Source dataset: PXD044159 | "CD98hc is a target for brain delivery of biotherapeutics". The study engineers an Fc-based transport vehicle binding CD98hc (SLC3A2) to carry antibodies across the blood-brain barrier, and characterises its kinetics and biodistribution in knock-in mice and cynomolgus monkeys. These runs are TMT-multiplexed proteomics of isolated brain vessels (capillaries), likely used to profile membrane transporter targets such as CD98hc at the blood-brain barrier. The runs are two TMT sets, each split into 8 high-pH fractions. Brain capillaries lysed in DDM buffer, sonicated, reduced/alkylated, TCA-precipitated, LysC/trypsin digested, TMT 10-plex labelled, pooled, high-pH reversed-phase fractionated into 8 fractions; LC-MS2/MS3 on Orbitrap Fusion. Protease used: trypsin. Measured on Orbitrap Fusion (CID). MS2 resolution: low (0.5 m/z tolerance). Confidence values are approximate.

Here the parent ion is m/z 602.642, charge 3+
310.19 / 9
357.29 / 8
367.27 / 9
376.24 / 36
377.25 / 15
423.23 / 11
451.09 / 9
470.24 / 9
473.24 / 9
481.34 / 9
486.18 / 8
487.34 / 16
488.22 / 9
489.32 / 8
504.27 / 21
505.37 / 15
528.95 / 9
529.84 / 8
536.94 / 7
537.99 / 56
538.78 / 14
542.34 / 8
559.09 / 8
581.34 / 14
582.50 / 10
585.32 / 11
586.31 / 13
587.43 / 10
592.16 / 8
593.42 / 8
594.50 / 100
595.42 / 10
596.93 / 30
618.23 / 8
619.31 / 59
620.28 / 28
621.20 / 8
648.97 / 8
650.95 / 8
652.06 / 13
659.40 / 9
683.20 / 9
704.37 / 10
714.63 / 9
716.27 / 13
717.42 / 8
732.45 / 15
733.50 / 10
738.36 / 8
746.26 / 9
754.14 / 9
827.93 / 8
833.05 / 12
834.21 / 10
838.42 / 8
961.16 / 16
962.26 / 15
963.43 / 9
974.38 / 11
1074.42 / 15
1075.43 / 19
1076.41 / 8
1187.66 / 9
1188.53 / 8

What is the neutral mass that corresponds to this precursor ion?
1804.904 Da, from (m/z − 1.00728) × 3.

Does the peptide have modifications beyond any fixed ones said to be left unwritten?
Yes (oxidation on M1 and a TMT 6/10/11-plex tag on K13).

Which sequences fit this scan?
M[+15.9949]EAENLEQLIDQK[+229.1629] (99%)

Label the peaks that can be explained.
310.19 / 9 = y3(2+)
357.29 / 8 = none
367.27 / 9 = none
376.24 / 36 = y1
377.25 / 15 = none
423.23 / 11 = y5(2+)
451.09 / 9 = none
470.24 / 9 = none
473.24 / 9 = none
481.34 / 9 = b8(2+)
486.18 / 8 = y2-H2O
487.34 / 16 = y6(2+) or y2-NH3
488.22 / 9 = none
489.32 / 8 = none
504.27 / 21 = y2
505.37 / 15 = none
528.95 / 9 = none
529.84 / 8 = none
536.94 / 7 = none
537.99 / 56 = b9(2+)
538.78 / 14 = none
542.34 / 8 = none
559.09 / 8 = none
581.34 / 14 = none
582.50 / 10 = none
585.32 / 11 = b10-H2O(2+)
586.31 / 13 = none
587.43 / 10 = none
592.16 / 8 = none
593.42 / 8 = none
594.50 / 100 = b10(2+)
595.42 / 10 = none
596.93 / 30 = precursor-H2O(3+)
618.23 / 8 = none
619.31 / 59 = y3
620.28 / 28 = y3 13C
621.20 / 8 = none
648.97 / 8 = none
650.95 / 8 = none
652.06 / 13 = b11(2+)
659.40 / 9 = none
683.20 / 9 = none
704.37 / 10 = b6
714.63 / 9 = none
716.27 / 13 = b12(2+)
717.42 / 8 = none
732.45 / 15 = y4
733.50 / 10 = none
738.36 / 8 = none
746.26 / 9 = none
754.14 / 9 = none
827.93 / 8 = none
833.05 / 12 = none
834.21 / 10 = none
838.42 / 8 = none
961.16 / 16 = none
962.26 / 15 = none
963.43 / 9 = none
974.38 / 11 = none
1074.42 / 15 = b9
1075.43 / 19 = none
1076.41 / 8 = none
1187.66 / 9 = none
1188.53 / 8 = none

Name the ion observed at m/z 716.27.
The peak at m/z 716.27 belongs to b12(2+), i.e. the first 12 residues (MEAENLEQLIDQ), charge 2+.

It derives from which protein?
Laminin subunit gamma-1 (LAMC1, P11047), residues 1291 to 1303.

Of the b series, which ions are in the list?
b6, b8, b9, b10, b11 and b12.

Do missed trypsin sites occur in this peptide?
No, none.